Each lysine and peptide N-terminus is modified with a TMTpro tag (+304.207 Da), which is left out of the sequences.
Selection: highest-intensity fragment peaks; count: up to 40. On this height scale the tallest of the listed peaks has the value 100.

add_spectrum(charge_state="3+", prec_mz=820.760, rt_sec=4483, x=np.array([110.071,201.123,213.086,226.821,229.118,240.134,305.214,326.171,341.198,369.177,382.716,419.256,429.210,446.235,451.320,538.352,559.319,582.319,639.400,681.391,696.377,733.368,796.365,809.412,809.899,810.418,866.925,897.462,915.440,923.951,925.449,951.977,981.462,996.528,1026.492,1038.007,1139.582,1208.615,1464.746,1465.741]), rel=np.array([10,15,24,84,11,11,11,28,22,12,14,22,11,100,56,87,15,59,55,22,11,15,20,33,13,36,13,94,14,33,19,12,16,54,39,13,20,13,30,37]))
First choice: NYVTDVPDLITDNHIPSSR, probability 99%
Monoisotopic mass: 2459.2617 Da
Explained intensity: 57%
Backbone bonds with an ion: 13 of 18
Source protein: Serine aminopeptidase S33 domain-containing protein (Bd0878, Q6MPH6)
Location: 317-335
Organism: Bdellovibrio bacteriovorus
Neutral mass: 2459.258 Da
Interpreted peaks:
110.07 immonium H
201.12 int(VT)
213.09 int(PD)
229.12 int(DL)
305.21 tag ion
326.17 int(PDL)
419.26 b1
429.21 y4-17
446.24 y4
559.32 y5
582.32 b2
681.39 b3
696.38 y6
810.42 y7
897.46 b5
925.45 y8
996.53 b6
1026.49 y9
1139.58 y10
1208.62 b8
1464.75 y13
1465.74 y13+i

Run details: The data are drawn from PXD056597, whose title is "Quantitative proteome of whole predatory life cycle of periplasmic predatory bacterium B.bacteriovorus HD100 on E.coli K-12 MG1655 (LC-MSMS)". Organism: Bdellovibrio bacteriovorus HD100. Recorded for this sample: strain: HD100 and K-12 MG1655; material: cell pellet; genotype: wild type; medium: Ca/HEPES buffer. The proteins underwent trypsin digestion. Spectra from Orbitrap Fusion Lumos.